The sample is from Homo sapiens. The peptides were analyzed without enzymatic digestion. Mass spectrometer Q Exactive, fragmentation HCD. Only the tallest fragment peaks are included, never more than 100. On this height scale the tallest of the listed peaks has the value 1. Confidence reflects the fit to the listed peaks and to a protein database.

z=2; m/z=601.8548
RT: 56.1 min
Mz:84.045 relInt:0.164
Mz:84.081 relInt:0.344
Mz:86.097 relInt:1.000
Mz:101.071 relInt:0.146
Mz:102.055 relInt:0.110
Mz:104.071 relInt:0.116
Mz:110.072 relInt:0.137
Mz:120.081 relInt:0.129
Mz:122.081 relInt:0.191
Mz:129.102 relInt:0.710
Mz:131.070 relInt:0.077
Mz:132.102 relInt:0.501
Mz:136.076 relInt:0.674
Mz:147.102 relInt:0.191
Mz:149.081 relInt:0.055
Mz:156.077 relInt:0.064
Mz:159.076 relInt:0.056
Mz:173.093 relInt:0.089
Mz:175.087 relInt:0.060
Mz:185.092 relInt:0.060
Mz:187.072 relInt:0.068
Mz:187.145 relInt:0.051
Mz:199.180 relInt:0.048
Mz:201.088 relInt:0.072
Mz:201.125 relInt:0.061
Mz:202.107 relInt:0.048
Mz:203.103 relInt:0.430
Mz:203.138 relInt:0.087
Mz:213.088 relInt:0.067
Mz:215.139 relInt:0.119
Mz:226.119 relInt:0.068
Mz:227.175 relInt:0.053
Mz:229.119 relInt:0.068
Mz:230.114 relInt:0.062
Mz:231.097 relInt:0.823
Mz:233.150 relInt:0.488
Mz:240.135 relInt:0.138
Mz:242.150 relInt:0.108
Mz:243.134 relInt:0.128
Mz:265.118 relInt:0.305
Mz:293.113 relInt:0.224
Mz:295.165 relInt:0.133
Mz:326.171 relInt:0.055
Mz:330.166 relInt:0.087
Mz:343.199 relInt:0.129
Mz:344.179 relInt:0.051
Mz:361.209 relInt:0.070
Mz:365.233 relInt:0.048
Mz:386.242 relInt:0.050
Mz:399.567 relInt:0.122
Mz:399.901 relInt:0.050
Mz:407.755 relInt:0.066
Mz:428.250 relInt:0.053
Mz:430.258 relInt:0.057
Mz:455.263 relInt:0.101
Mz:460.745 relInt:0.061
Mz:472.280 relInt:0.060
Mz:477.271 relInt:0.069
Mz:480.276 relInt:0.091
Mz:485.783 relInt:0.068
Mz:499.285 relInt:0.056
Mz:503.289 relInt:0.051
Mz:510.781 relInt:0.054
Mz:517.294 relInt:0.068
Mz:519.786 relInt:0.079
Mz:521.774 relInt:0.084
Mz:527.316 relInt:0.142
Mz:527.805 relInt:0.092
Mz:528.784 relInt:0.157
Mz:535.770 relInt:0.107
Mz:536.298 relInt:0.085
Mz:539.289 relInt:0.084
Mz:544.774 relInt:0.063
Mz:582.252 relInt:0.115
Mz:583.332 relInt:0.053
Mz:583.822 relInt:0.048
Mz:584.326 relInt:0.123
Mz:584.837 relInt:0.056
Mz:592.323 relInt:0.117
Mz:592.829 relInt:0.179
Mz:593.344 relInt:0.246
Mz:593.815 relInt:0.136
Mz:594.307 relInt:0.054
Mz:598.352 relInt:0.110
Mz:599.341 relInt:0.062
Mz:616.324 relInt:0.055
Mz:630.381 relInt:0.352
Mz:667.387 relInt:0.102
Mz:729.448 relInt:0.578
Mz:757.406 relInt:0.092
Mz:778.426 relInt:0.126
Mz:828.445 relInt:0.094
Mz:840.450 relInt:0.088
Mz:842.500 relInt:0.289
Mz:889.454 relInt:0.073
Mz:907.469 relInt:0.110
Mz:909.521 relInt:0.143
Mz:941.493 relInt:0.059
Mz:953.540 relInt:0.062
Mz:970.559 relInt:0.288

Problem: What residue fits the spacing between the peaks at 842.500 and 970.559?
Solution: Gap 128.059: glutamine (Q), residue mass 128.059.

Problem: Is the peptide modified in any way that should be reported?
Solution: No, none.

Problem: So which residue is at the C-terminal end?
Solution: L/I (leucine or isoleucine).

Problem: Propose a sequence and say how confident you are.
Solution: KEKTELLQTL (99%)

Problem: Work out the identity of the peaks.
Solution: y1 = 132.102, y2 = 233.150, y3 = 361.209, b3 = 386.242, b5 = 616.324, b7 = 842.500, b8 = 970.559, b8^2+ = 485.783, y2-H2O = 215.139, y3-H2O = 343.199, y3-NH3 = 344.179, b2-H2O = 240.135, b8-NH3 = 953.540, b8-NH3^2+ = 477.271, precursor-NH3^2+ = 593.344, internal KTEL = 472.280, immonium E-H2O = 84.045, immonium K-NH3 = 84.081, immonium L/I = 86.097, immonium Q = 101.071, immonium E = 102.055

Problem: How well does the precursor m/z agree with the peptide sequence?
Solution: The calculated m/z is 601.8532, so the error is +2.7 ppm.